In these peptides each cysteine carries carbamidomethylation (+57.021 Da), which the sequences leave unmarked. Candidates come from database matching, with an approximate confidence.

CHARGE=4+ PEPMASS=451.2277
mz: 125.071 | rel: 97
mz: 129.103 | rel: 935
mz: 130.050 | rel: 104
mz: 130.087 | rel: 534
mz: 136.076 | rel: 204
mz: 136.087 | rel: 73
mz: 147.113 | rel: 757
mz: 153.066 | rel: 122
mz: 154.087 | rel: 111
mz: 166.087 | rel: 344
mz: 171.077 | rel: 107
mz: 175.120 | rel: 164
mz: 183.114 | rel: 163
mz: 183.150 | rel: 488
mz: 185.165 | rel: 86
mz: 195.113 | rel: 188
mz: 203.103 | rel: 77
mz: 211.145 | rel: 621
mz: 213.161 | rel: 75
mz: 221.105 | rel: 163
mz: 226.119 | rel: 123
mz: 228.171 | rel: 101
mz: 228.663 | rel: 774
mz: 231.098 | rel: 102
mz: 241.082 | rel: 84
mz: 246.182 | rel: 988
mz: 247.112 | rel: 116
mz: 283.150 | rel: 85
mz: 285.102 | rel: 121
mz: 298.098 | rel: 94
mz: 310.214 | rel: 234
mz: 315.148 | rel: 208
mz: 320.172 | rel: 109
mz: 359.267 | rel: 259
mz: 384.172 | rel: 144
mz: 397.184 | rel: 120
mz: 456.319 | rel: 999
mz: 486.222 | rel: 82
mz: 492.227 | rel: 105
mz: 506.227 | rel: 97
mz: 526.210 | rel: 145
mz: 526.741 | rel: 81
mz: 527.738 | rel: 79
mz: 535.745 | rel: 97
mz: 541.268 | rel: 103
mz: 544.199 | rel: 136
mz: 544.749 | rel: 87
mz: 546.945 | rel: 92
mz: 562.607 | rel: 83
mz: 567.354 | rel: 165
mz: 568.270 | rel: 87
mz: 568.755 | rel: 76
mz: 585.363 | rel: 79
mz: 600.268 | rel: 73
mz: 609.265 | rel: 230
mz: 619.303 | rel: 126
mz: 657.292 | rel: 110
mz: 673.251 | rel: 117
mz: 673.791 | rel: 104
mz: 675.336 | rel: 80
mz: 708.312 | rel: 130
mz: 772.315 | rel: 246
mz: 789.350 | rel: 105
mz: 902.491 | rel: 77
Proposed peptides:
#1 VM[Oxidation]HCLDKSTEEPIVK | secure
Mods: oxidation on M2
Molecular formula: C76H128N20O26S2
Calculated monoisotopic mass: 1800.8750 Da
Precursor error: +3.7 ppm
Explained intensity: 72%
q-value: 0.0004
Observed mass: 1800.882 Da
Order not shown by the fragments: V1-M2, S8-T9
Ion assignments: y_1 147.113, y_2 246.182, y_3 359.267, y_4 456.319, y_4^2+ 228.663, y_5 585.363, y_8 902.491, b_2 247.112, b_3 384.172, b_4 544.199, b_5 657.292, b_6 772.315, b_9^2+ 544.749, b_10^2+ 609.265, b_11^2+ 673.791, y_1-H2O 129.103, y_1-NH3 130.087, y_2-H2O 228.171, y_5-H2O 567.354, b_2-CH4SO 183.114, b_3-CH4SO 320.172, b_6-CH4SO 708.312, b_9-H2O^2+ 535.745, b_10-H2O^2+ 600.268, internal PI-CO 183.150, internal IV-CO 185.165, internal TE-CO 203.103, internal PI 211.145, internal IV 213.161, internal TE 231.098, internal M[Oxidation]H 285.102, internal HC 298.098, internal PIV 310.214, internal HCLD 526.210

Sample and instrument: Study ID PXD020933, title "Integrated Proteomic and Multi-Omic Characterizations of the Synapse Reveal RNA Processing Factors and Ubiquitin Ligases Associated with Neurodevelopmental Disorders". Species listed for the study: Homo sapiens and Mus musculus. Protease: trypsin. For these measurements the instrument was Q Exactive and fragmentation was done by HCD.